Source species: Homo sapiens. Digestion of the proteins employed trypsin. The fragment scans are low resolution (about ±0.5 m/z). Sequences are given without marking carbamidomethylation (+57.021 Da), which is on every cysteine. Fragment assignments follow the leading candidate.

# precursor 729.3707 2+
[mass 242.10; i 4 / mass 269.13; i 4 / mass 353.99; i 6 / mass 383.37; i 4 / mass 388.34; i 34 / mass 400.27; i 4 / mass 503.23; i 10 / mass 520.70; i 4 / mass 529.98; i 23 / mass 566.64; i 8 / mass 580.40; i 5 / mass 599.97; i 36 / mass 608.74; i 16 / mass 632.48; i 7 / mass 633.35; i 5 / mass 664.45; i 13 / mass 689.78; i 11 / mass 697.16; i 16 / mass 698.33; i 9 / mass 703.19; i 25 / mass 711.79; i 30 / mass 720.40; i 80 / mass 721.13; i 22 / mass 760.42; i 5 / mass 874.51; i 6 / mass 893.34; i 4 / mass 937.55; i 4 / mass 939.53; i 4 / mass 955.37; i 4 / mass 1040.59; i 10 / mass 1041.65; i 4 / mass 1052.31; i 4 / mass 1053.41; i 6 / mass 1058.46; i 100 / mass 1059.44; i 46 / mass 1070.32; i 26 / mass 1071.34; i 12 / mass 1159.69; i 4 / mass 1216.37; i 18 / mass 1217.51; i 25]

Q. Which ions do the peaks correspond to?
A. 388.34: y4; 503.23: y5; 632.48: y6; 760.42: y7; 874.51: y8; 1058.46: y10; 529.98: y10^2+; 1159.69: y11; 580.40: y11^2+; 1216.37: y12; 608.74: y12^2+; 242.10: b2; 400.27: b4; 955.37: b9; 1070.32: b10; 1040.59: y10-H2O; 520.70: y10-H2O^2+; 599.97: y12-H2O^2+; 383.37: b4-NH3; 937.55: b9-H2O; 1052.31: b10-H2O; 1053.41: b10-NH3; 720.40: p-H2O^2+; 1041.65: y10-H2O isotope; 1059.44: y10 isotope; 1071.34: b10 isotope

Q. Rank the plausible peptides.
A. LQGTPSNKEDAAAR - 0.99

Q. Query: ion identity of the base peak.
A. That's y10 at m/z 1058.46, in other words the last 10 residues (PSNKEDAAAR), charge 1+.